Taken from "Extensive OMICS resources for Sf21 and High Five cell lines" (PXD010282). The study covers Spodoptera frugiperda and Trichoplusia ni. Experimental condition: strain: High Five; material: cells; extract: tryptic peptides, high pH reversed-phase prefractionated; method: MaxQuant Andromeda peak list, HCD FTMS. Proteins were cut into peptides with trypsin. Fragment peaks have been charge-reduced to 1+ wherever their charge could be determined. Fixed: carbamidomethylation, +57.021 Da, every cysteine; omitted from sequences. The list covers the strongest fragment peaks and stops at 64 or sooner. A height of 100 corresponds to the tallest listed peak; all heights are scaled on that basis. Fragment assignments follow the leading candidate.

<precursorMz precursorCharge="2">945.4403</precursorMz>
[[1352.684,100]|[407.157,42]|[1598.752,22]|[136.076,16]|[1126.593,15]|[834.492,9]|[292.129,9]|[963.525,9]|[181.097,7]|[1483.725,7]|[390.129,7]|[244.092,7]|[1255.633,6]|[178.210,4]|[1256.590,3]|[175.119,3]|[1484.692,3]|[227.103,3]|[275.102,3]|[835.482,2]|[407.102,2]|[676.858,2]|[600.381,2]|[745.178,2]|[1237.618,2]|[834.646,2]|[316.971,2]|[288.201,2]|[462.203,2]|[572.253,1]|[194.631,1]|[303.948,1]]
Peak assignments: y11 1352.684 | b3 407.157 | y13 1598.752 | Y immonium 136.076 | y9 1126.593 | b2 292.129 | y8 963.525 | y12 1483.725 | b3-NH3 390.129 | internal-QD 244.092 | y10 1255.633 | y1 175.119 | internal-PE 227.103 | b2-NH3 275.102 | y5 600.381 | y10-H2O 1237.618 | y2 288.201
Matches: {"YQDMPEYESFAQLLR": "99%"}
Formula: C85H124N20O27S | Theoretical neutral mass: 1888.8665 Da | Precursor error: -0.3 ppm | Backbone bonds with an ion: 9 of 14 | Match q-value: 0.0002 | Neutral mass: 1888.866 Da